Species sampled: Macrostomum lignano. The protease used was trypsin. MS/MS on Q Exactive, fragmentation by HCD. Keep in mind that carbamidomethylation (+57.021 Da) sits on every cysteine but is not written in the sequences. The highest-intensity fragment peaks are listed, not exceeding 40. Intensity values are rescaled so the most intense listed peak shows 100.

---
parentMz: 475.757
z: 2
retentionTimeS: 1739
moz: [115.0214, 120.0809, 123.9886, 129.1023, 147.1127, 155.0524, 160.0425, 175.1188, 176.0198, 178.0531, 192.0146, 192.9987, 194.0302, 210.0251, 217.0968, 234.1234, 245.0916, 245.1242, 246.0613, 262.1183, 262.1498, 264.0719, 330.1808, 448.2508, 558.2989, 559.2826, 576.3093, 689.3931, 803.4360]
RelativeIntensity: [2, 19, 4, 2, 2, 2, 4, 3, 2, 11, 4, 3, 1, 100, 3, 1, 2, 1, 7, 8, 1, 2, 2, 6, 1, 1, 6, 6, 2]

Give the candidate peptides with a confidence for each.
FNIQSVSR (99%)

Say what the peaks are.
175.1188 y1, 262.1498 y2, 448.2508 y4, 576.3093 y5, 689.3931 y6, 803.4360 y7, 262.1183 b2, 245.1242 y2-NH3, 558.2989 y5-H2O, 559.2826 y5-NH3, 245.0916 b2-NH3, 234.1234 a2, 120.0809 immonium F

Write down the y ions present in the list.
y1, y2, y4, y5, y6 and y7.

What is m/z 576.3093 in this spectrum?
m/z 576.3093 is y5: the last 5 residues (QSVSR), charge 1+.

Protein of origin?
Receptor protein-tyrosine kinase (A0A1I8GUD0), residues 1959 to 1966; the same sequence is also encoded elsewhere (other genes: 4).